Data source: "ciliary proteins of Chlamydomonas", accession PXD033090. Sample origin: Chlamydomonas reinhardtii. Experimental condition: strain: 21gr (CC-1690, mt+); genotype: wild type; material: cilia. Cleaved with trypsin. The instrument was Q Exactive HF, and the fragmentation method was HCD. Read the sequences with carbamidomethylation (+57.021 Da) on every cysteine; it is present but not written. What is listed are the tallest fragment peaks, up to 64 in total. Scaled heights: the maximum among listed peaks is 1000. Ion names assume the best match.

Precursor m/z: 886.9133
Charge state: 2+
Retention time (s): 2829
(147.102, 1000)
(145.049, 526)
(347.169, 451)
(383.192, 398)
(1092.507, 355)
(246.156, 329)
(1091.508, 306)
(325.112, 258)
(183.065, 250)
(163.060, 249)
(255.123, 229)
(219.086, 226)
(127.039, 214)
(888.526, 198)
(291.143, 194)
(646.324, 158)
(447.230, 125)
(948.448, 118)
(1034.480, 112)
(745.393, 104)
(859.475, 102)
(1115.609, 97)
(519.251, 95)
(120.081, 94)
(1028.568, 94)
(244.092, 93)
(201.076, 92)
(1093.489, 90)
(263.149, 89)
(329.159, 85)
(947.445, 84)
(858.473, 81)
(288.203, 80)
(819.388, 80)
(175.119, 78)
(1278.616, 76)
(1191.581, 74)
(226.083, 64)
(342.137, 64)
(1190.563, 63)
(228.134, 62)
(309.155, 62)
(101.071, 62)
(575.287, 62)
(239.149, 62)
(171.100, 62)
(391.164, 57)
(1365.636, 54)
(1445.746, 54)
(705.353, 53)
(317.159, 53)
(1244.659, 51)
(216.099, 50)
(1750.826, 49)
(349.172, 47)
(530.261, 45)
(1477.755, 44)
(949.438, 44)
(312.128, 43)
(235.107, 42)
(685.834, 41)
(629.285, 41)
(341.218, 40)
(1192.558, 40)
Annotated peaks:
m/z 175.119: y1
m/z 246.156: y2
m/z 519.251: y5
m/z 705.353: y7
m/z 819.388: y8
m/z 947.445: y10
m/z 1034.480: y11
m/z 1091.508: y12
m/z 1190.563: y13
m/z 244.092: b3-H2O
m/z 391.164: b4-H2O
m/z 120.081: imm. F
m/z 1092.507: y12 isotope
Assignment: SSSFSSVGSGANSVASDAR - strong
Modified residues: none | Molecular formula: C70H113N23O31 | Calculated mass: 1771.7973 Da | Mass error: +8.3 ppm | Bond coverage: 9 of 18 | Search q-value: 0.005 | Protein match: PAS domain-containing protein (CHLRE_17g708000v5, A0A2K3CPE2) | Species: Chlamydomonas reinhardtii | Neutral mass: 1771.812 Da | Order not fixed by the main ion series: S1-S6, G10-A11, S13-V14, A15-D17